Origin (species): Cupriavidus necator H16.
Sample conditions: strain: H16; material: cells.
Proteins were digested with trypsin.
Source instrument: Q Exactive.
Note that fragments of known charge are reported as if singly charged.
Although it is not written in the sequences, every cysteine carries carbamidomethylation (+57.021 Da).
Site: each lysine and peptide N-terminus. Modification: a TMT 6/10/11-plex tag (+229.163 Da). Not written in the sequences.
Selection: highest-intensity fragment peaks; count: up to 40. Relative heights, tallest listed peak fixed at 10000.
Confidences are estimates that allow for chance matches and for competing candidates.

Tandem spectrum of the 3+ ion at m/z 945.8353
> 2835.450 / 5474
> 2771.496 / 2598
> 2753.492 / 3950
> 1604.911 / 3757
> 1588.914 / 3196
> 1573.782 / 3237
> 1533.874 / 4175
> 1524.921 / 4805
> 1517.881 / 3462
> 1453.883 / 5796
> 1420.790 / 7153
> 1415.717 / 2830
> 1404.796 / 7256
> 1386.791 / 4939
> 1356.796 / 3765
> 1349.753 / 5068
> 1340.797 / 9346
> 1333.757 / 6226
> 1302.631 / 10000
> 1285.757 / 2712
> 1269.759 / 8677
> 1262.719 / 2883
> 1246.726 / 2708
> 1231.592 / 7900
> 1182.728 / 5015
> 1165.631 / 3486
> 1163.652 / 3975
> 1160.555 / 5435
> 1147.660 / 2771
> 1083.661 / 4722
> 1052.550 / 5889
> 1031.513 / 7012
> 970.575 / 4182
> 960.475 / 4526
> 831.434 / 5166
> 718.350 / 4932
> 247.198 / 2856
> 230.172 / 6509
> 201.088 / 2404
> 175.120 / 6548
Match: M[Dioxidation]NKGELVSAIAAEAELSNAAAER, 0.65
Precursor neutral mass: 2834.484 Da
Marked peaks: y13 (1302.631), y12 (1231.592), b9 (1420.790), y10 (1031.513), y1 (175.120), intact tag (230.172), y11 (1160.555), y8 (831.434), b8 (1349.753), y7 (718.350), y9 (960.475), b10 (1533.874), b6 (1163.652), b11 (1604.911), y16 (1573.782), b7 (1262.719), y14 (1415.717), int AE (201.088)